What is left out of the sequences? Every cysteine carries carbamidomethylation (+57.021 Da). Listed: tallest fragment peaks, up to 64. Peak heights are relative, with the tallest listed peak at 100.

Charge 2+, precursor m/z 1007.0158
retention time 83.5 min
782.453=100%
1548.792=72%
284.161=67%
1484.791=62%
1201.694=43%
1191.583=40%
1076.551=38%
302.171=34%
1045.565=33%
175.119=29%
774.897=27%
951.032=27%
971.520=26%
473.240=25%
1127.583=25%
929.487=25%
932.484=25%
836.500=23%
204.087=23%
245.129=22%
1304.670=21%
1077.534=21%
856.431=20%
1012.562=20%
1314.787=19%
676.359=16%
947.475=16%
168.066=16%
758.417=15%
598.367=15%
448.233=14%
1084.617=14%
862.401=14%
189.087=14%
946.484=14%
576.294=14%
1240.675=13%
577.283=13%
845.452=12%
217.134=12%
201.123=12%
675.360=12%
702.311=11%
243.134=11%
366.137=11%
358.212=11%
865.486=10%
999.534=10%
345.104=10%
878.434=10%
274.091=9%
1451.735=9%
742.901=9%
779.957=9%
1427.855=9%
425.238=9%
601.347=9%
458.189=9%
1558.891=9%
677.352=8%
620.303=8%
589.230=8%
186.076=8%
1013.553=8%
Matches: {"TSIYPFLDFM(ox)PSPQVVR": "very high"}
Modified residues: oxidation on M10 | Calculated mass: 2012.0077 Da | Share of listed intensity explained: 57% | Measured neutral mass: 2012.017 Da | Order taken from the database: T1-S2, P11-S12, P13-V16
Fragment ions:
782.45  y7
1548.79  y13
284.16  b3-18
1484.79  y13-64
1191.58  y10
1076.55  y9
302.17  b3
175.12  y1
774.90  y13(2+)
473.24  internal PFLD
1127.58  y10-64
929.49  y8
245.13  internal PF
1304.67  y11
856.43  y14(2+)
1012.56  y9-64
947.48  y16-18(2+)
598.37  y5
189.09  b2
1240.68  y11-64
217.13  internal PF-28
201.12  internal SI
358.21  internal PFL
865.49  y8-64
1451.74  y12
742.90  y13-64(2+)
Probable co-eluting peptide: ELISLVEDVSSNYDGCCEGDVVQCIR (3+, m/z 1006.12): b2 243.13, y3 448.23, y4 576.29, y5 675.36, y8 946.48

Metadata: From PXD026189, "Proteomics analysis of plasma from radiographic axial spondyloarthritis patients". The specimen is from Homo sapiens. The sample: material: depleted plasma; time: baseline; treatment: none (pre-treatment); clinical group: axial spondyloarthritis, responder. Peptides were generated by digestion with trypsin. Instrument | Q Exactive HF.